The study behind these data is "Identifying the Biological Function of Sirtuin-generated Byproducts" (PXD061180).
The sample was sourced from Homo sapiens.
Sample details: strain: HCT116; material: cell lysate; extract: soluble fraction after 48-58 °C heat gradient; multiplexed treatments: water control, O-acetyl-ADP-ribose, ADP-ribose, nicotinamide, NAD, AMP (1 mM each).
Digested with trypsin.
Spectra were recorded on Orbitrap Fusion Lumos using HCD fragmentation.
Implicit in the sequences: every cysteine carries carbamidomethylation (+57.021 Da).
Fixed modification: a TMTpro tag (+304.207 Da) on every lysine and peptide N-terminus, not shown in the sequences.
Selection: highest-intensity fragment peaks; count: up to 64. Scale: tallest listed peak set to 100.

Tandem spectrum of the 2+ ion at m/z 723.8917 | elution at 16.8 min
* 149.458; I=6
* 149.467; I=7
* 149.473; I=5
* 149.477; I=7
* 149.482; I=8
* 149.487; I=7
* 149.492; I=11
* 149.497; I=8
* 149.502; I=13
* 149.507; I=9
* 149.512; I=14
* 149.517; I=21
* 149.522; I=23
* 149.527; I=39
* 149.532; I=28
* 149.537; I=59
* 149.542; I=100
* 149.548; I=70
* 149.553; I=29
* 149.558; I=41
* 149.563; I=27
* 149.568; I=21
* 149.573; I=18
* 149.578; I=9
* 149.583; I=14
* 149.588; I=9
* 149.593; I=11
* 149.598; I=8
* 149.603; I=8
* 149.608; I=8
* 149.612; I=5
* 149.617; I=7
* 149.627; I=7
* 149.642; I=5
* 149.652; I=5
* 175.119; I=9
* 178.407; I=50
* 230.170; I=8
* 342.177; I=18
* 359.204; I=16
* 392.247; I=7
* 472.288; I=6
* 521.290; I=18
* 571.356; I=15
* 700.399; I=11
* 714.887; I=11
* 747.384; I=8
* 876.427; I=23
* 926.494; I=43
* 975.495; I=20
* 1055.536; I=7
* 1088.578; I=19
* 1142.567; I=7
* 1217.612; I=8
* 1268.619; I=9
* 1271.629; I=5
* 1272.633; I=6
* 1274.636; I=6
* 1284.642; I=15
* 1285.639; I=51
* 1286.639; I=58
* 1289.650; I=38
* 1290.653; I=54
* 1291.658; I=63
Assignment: SEPEEVIPSR
Posterior probability: 0.99
Calculated mass: 1445.7687 Da; Mass error: +0.1 ppm; Explained intensity: 18%; Bond coverage: 7 of 9; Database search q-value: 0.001; Source protein: Tyrosine--tRNA ligase, cytoplasmic (YARS1, P54577); Precursor neutral mass: 1445.769 Da; Cleavage: one end was not made by the enzyme; Order not fixed by the main ion series: P3-E4, P8-S9
Assignments: y1 175.12 | y3-NH3 342.18 | y3 359.20 | b1 392.25 | y4 472.29 | b2 521.29 | y5 571.36 | y6 700.40 | precursor-H2O++ 714.89 | b4 747.38 | b5 876.43 | y8 926.49 | b6 975.50 | y9 1055.54 | b7 1088.58